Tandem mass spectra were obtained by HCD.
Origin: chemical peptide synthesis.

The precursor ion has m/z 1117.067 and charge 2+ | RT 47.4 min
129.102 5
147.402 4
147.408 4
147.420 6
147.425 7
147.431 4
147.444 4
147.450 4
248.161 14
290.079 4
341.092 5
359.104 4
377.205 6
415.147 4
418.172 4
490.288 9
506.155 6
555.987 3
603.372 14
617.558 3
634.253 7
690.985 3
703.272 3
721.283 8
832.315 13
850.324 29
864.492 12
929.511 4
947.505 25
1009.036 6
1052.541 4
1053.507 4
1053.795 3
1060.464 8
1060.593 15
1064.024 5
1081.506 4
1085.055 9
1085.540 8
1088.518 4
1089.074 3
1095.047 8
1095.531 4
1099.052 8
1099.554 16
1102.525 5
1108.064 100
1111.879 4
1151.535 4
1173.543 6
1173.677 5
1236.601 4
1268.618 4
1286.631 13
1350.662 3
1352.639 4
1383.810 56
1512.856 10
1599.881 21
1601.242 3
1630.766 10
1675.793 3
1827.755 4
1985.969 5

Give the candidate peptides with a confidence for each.
ESC(cam)EKSEPLLITQDLLETK
Chance of being right: 0.99

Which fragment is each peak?
precursor-H2O++ 1108.064
y12 1383.810
b7 850.324
y8 947.505
y14 1599.881
y9 1060.593
y5 603.372
y2 248.161
b11 1286.631
b7-H2O 832.315
y15++ 864.492
b14 1630.766
y13 1512.856
y4 490.288
b6 721.283
b9 1060.464
b5 634.253
b4 506.155
y17++ 1009.036
b10 1173.543
y3 377.205
y10 1173.677
b17 1985.969
y1-H2O 129.102
b3-H2O 359.104
internal C(cam)E 290.079
b11-H2O 1268.618
y18++ 1052.541
b6-H2O 703.272

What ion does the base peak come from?
At m/z 1108.064 the ion is precursor-H2O++, which denotes the whole peptide after loss of water.

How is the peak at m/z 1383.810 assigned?
That's y12 at m/z 1383.810, in other words the last 12 residues (PLLITQDLLETK), charge 1+.

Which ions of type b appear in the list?
b4, b5, b6, b7, b9, b10, b11, b14 and b17.